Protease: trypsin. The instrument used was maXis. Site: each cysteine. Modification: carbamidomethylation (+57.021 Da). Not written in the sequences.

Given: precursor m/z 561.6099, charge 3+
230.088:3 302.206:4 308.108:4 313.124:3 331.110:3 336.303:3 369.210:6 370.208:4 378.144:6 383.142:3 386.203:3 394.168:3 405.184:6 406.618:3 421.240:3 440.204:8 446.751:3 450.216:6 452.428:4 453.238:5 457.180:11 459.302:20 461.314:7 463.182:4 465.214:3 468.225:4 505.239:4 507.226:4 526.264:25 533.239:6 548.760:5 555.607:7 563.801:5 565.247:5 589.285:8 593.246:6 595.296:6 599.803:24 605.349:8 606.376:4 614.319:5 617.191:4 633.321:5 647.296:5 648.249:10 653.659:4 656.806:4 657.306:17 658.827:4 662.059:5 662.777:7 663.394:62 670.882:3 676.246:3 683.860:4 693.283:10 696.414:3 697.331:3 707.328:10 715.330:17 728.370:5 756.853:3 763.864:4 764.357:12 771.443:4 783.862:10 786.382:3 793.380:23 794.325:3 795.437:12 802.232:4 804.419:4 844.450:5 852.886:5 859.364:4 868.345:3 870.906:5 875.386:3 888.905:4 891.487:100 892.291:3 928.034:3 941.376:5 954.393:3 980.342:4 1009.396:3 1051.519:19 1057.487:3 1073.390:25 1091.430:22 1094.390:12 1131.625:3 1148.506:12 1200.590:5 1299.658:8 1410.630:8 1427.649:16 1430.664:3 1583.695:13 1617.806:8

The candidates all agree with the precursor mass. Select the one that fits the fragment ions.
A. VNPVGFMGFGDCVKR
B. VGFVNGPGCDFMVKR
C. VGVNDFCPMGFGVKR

C.

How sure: secure, 99%
Peak annotations:
  370.208 b4
  459.302 y4
  526.264 y9^2+
  555.607 precursor-H2O^3+
  599.803 y10^2+
  606.376 y5
  657.306 y11^2+
  663.394 y6
  763.864 y13^2+
  783.862 y14-NH3^2+
  891.487 y8
  1051.519 y9
  1410.630 y12-NH3
  1427.649 y12